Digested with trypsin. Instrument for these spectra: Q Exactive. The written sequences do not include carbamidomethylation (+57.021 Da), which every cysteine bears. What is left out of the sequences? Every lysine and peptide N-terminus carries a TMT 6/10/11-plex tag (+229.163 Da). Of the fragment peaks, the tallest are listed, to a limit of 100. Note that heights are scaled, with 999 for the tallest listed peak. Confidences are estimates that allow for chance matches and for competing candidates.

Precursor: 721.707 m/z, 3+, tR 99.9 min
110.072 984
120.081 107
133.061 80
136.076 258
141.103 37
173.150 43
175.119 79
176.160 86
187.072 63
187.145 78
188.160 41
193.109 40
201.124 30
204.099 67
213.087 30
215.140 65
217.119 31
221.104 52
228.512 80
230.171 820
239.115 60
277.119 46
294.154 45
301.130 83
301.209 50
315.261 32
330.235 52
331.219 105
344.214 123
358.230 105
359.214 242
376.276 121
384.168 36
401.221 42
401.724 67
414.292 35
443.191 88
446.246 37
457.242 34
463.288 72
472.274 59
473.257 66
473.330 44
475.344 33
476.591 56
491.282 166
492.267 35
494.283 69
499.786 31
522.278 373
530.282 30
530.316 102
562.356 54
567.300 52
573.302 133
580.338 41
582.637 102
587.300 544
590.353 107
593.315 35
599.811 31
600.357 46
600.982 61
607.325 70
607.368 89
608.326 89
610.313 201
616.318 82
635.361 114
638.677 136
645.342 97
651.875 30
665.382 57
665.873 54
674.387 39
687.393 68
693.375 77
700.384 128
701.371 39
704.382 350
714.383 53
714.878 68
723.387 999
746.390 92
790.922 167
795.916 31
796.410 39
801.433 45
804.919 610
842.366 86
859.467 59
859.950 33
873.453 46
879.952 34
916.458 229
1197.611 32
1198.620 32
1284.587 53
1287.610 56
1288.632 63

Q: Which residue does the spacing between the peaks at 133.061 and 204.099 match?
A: The residue mass of alanine (A) is 71.037, which matches the gap of 71.038.

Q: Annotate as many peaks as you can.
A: 133.061 = y1, 204.099 = y2, 358.230 = b1, 472.274 = b2, 587.300 = b3, 700.384 = b4, 801.433 = b5, 916.458 = b6, 665.873 = b8(2+), 723.387 = b9(2+), 804.919 = b10(2+), 873.453 = b11(2+), 187.072 = y2-NH3, 714.383 = b9-H2O(2+), 714.878 = b9-NH3(2+), 795.916 = b10-H2O(2+), 796.410 = b10-NH3(2+), 330.235 = a1, 530.316 = internal DGK, 645.342 = internal DGKD, 693.375 = internal GKDY, 110.072 = imm(H), 136.076 = imm(Y), 230.171 = intact tag

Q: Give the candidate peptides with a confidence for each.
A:
#1 QNDITDGKDYHTLAN, probability 99%